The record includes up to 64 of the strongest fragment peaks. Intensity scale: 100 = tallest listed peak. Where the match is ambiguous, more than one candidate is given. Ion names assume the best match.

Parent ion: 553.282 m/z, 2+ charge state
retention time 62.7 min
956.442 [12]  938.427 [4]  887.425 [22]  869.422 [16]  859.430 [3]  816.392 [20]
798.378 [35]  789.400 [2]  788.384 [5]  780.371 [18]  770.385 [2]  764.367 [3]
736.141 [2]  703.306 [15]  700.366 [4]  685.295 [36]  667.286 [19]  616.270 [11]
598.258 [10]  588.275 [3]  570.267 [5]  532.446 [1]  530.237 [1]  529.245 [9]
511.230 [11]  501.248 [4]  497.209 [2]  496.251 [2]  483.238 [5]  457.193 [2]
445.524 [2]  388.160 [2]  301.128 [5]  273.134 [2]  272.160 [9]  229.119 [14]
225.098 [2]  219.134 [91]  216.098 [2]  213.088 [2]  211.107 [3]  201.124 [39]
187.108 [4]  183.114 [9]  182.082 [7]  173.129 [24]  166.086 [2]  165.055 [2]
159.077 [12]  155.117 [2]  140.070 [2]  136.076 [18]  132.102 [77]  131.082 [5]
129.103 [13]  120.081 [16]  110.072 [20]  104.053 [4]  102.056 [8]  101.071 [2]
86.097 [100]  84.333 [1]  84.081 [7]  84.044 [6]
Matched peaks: y1 (132.102), y2 (219.134), b2 (229.119), b4 (529.245), b5 (616.270), b6 (703.306), b7 (816.392), b8 (887.425), y3-H2O (272.160), y8-H2O (859.430), b2-H2O (211.107), b4-H2O (511.230), b5-H2O (598.258), b6-H2O (685.295), b7-H2O (798.378), b8-H2O (869.422), b9-H2O (956.442), a1 (102.056), a2 (201.124), a4 (501.248), a5 (588.275), int. AS-CO (131.082), int. AS (159.077), int. HS (225.098), int. YH-CO (273.134), int. YH (301.128), int. YHS (388.160), Imm-E-H2O (84.044), Imm-L/I (86.097), Imm-H (110.072), Imm-Y (136.076)
Possible identities:
1) EVYHSSLASL (0.99)
Modified residues: none; Formula: C49H76N12O17; Bond coverage: 7 of 9; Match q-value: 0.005; Taxon: Homo sapiens; Precursor neutral mass: 1104.549 Da; Residues whose order the peaks leave open: E1-V2, Y3-H4

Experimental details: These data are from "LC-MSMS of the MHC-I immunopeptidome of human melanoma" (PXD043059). The sample material stems from Homo sapiens. Sample conditions: extract: MHC class I immunoprecipitated peptides. Take into account that no protease digestion was applied to these peptides. Mass spectrometer: orbitrap.